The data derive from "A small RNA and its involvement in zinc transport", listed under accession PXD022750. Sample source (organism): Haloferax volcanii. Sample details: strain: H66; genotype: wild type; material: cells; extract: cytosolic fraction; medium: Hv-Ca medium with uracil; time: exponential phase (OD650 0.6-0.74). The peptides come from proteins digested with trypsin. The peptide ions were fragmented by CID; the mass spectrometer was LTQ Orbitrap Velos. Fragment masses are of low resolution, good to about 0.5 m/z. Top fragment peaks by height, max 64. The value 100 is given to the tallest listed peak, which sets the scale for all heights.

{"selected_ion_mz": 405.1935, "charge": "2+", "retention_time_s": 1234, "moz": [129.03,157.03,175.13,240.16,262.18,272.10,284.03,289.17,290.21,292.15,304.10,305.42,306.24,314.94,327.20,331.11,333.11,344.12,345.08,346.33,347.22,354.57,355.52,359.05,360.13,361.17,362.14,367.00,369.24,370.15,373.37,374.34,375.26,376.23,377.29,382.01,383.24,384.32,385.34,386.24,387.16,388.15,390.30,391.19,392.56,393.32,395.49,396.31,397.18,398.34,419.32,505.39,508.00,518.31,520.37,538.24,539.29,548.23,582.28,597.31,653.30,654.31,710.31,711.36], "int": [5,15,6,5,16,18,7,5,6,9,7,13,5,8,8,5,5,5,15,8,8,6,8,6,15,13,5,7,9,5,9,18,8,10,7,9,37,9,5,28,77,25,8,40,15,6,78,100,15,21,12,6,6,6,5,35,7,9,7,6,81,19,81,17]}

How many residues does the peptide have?
The peptide has 7 residues.

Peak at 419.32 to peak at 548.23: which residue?
The gap equals 128.91 and corresponds to glutamate (E), which has a residue mass of 129.04.

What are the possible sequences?
VGDFESR
Confidence: 99%

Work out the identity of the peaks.
129.03: a2+, 157.03: b2+, 175.13: y1+, 262.18: y2+, 272.10: b3+, 327.20: y5++, 391.19: y3+, 396.31: p-H2O++, 419.32: b4+, 538.24: y4+, 539.29: y4+ M+1, 548.23: b5+, 653.30: y5+, 654.31: y5+ M+1, 710.31: y6+, 711.36: y6+ M+1

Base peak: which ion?
The ion p-H2O++ accounts for m/z 396.31: the whole peptide after loss of water.

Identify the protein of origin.
DUF8116 domain-containing protein (FQA18_18425, A0A6C0UP21), residues 37 to 43; the same sequence is also encoded elsewhere (other genes: 1).

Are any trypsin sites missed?
None.

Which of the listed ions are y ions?
y1, y2, y3, y4, y5 and y6.